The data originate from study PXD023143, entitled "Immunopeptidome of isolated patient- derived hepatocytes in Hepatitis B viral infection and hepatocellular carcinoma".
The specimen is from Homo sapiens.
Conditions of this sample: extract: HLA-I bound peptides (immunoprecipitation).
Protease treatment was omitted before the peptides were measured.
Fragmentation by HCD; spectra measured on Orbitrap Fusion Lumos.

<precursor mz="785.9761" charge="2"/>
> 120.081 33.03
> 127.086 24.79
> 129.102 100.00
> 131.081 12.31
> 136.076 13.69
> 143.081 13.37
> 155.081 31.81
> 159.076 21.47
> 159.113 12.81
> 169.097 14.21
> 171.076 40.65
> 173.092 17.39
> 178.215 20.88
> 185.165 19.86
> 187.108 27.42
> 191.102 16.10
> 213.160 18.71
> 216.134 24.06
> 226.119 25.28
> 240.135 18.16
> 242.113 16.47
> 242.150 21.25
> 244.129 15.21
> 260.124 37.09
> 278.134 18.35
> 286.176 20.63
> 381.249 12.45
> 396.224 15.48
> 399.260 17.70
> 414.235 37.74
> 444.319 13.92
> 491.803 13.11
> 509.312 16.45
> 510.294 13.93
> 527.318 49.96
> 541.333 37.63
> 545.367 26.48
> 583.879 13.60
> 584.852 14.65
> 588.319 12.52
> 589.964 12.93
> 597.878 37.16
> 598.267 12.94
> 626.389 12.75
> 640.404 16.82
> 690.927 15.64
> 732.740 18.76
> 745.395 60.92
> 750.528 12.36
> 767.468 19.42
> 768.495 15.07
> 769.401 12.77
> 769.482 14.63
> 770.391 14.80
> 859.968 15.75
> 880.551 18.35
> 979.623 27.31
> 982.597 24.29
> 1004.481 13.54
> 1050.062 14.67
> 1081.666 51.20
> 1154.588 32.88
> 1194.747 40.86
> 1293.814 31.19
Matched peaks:
y2 191.102
y3 278.134
b2 187.108
b6 626.389
b9 982.597
b9++ 491.803
b10 1081.666
b10++ 541.333
b11 1194.747
b11++ 597.878
b12 1293.814
b13++ 690.927
y2-H2O 173.092
y3-H2O 260.124
b2-H2O 169.097
a2 159.113
int VIVS 399.260
int SKPT 414.235
Proposed peptides:
1. VSKPTLKEVVIVSAT (99%)
Modifications: none
Elemental formula: C71H127N17O22
Monoisotopic mass: 1569.9342 Da
Precursor error: +2.2 ppm
Intensity explained: 31%